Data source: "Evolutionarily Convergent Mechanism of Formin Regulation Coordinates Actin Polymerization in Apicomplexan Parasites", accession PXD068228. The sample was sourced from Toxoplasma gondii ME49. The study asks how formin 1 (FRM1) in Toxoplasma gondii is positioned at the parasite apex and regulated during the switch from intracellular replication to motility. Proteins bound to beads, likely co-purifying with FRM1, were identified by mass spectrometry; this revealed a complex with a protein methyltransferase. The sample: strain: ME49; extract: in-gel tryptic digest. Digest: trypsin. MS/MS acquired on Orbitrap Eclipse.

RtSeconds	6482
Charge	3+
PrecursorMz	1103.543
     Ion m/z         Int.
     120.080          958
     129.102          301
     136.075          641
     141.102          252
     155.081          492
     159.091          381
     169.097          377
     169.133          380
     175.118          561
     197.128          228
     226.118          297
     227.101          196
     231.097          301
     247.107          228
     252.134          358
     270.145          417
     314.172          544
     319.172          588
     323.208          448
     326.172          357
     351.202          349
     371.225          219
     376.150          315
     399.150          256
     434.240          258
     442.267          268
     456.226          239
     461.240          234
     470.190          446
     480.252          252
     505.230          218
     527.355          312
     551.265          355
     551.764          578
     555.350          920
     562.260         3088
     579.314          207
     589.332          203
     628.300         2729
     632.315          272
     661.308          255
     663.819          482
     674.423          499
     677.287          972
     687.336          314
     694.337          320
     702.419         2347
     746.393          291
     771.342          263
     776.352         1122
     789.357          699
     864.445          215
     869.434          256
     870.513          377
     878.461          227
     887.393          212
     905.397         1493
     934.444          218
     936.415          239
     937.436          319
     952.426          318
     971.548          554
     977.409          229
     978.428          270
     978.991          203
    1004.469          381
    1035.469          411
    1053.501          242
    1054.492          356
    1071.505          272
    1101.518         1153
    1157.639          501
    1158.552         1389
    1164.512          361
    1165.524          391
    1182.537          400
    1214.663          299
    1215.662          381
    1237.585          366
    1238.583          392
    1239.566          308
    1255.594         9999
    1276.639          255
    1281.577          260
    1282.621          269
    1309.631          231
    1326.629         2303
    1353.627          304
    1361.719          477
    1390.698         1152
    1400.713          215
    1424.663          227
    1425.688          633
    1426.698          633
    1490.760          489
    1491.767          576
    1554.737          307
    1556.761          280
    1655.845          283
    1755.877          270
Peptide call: KLEALFPATWGFEYTEVAPGPVEVDGGEGSR
Match probability: 99%
Mods: none; Formula: C151H222N36O48; Share of listed intensity explained: 75%; From protein: Probable ATP-dependent 6-phosphofructokinase (TGME49_240890, A0A125YZ29); Position in protein: 192-222; Organism: Toxoplasma gondii; Precursor neutral mass: 3307.607 Da
Explained peaks:
120.080	imm(F)
136.075	imm(Y)
141.102	int. PA-CO
155.081	int. PG
159.091	imm(W)
169.097	int. PA
169.133	int. PV-CO
175.118	y1
197.128	int. PV
226.118	int. APG
231.097	int. TE
252.134	int. PGP
270.145	int. PAT
314.172	int. LEA
319.172	y3
326.172	int. PVE
351.202	int. PGPV
371.225	b3
442.267	b4
456.226	int. PATW
461.240	int. EALF
505.230	y5
527.355	a5
551.265	y11++
555.350	b5
562.260	y6
579.314	b10++
628.300	y13++
663.819	y14++
674.423	a6
677.287	y7
702.419	b6
776.352	y8
869.434	b15-NH3++
870.513	b8
887.393	y9-H2O
905.397	y9
971.548	b9
1004.469	y10
1101.518	y11
1157.639	b10
1158.552	y12
1214.663	b11
1215.662	b11 13C
1237.585	y13-H2O
1238.583	y13-NH3
1255.594	y13
1326.629	y14
1361.719	b12
1425.688	y15
1426.698	y15 13C
1490.760	b13
1491.767	b13 13C
1554.737	y16